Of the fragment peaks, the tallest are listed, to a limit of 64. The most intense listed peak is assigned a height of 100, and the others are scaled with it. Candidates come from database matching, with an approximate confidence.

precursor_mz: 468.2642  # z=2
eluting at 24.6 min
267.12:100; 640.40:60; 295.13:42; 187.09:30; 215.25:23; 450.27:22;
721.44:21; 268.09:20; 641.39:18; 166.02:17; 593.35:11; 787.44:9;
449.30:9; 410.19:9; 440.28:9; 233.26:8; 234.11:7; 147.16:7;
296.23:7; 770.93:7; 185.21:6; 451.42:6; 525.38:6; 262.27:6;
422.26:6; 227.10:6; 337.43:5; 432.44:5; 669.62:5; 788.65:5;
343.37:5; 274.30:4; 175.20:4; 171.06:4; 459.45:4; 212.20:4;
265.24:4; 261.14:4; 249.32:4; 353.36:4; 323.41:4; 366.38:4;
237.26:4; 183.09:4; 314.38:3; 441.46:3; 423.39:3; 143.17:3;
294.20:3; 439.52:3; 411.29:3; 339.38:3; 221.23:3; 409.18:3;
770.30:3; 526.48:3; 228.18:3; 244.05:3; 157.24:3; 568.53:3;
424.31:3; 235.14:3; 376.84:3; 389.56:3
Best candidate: TLKPQTTF
Conf.: confident
PTMs: none
Mass error: +1.6 ppm
Matched intensity: 37%
Protein: Serine (or cysteine) peptidase inhibitor, clade A (alpha-1 antiproteinase, antitrypsin), member 16 (Serpina16, D3Z660)
Peak assignments:
166.02: y1+
187.09: a2+
215.25: b2+
267.12: y2+
343.37: b3+
422.26: b4-H2O+
440.28: b4+
441.46: b4+ iso1
568.53: b5+
593.35: y5+
721.44: y6+

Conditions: Taxon: Mus musculus. Peptides were generated by digestion with trypsin. Data were collected with CID fragmentation on LTQ Orbitrap Elite. Fragments were measured at unit resolution, so match them within 0.5 m/z.